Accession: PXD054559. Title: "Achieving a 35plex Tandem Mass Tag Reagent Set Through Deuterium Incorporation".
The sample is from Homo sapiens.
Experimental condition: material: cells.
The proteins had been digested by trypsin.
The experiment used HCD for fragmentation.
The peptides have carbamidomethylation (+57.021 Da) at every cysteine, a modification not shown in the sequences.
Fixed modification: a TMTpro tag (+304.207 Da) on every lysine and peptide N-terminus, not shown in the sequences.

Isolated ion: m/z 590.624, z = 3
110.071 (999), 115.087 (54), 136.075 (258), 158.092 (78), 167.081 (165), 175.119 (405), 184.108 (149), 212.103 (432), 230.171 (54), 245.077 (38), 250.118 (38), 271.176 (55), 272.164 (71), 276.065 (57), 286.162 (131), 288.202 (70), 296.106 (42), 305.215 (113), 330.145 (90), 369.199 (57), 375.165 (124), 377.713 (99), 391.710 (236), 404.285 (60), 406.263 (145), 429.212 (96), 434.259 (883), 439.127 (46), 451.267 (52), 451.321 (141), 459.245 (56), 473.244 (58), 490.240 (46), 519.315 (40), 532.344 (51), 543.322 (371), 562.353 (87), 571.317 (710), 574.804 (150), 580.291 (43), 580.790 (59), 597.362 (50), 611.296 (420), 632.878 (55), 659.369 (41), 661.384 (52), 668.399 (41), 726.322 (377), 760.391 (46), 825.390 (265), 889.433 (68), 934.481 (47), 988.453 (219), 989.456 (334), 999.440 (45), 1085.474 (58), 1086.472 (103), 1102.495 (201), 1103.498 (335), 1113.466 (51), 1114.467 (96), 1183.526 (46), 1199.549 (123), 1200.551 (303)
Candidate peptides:
- EHPNYVDCYLR - 99%
Modifications: only the fixed ones
Chemical formula: C72[13C]7H117N19[15N]2O23S
Monoisotopic mass: 1768.8527 Da
Matched intensity: 69%
Backbone bonds with an ion: 10 of 10
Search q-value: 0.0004
Protein's organism: Homo sapiens
Neutral mass: 1768.850 Da
Order not fixed by the main ion series: none
Fragment annotation: immonium H 110.071, b1 434.259, b2 571.317, int. PN 212.103, y4 611.296, y1 175.119, y5 726.322, a2 543.322, y6 825.390, immonium Y 136.075, b4++ 391.710, y7 988.453, y8 1102.495, int. PN-CO 184.108, a1 406.263, b2++ 286.162, int. PNY 375.165, y9 1199.549, cleaved tag 305.215, y1-NH3 158.092, y2 288.202, b7++ isotope 580.790, b5++ 473.244, y8-NH3 1085.474, int. DC 276.065, y2-NH3 271.176, y3 451.267, int. DCY 439.127, b7++ 580.291